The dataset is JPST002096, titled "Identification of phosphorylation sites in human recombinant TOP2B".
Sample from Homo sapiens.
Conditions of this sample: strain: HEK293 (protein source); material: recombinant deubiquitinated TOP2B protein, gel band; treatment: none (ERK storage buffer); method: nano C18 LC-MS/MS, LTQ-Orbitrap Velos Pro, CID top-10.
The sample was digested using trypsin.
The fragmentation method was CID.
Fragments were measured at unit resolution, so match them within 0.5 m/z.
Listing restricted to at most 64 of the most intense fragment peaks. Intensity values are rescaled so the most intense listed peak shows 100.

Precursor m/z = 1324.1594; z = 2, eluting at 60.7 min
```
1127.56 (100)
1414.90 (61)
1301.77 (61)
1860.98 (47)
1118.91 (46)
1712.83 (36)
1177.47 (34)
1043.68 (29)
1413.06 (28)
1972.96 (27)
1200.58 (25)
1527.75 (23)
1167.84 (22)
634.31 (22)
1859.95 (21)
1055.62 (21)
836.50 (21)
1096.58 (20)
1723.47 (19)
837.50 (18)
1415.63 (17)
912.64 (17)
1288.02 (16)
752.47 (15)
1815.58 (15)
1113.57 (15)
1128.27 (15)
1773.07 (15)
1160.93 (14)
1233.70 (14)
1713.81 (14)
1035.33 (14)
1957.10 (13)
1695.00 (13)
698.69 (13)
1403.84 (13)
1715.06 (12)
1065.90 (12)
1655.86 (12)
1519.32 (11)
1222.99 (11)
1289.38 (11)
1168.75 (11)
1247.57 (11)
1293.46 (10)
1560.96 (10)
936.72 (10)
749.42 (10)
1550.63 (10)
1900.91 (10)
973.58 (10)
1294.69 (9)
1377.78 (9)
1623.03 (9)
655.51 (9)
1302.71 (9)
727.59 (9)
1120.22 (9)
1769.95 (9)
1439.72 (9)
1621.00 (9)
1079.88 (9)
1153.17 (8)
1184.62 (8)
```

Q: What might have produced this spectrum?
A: MYVPALIFGQLLTSSNYDDDEKK (90%)

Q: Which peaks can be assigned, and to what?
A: y(5) = 634.31, y(6) = 749.42, y(7) = 912.64, y(9) = 1113.57, y(10) = 1200.58, y(11) = 1301.77, y(12) = 1414.90, y(13) = 1527.75, y(14) = 1655.86, y(15) = 1712.83, y(16) = 1859.95, y(17) = 1972.96, y(18)^2+ = 1043.68, y(20)^2+ = 1127.56, y(21)^2+ = 1177.47, b(11) = 1233.70, y(9)-NH3 = 1096.58, y(20)-H2O^2+ = 1118.91, y(11) isotope = 1302.71, y(15) isotope = 1713.81

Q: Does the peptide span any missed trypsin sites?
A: Missed cleavages: 1; C-terminal to K22.

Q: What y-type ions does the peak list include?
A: y5, y6, y7, y9, y10, y11, y12, y13, y14, y15, y16, y17, y18, y20 and y21.

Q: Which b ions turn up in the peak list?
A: b11.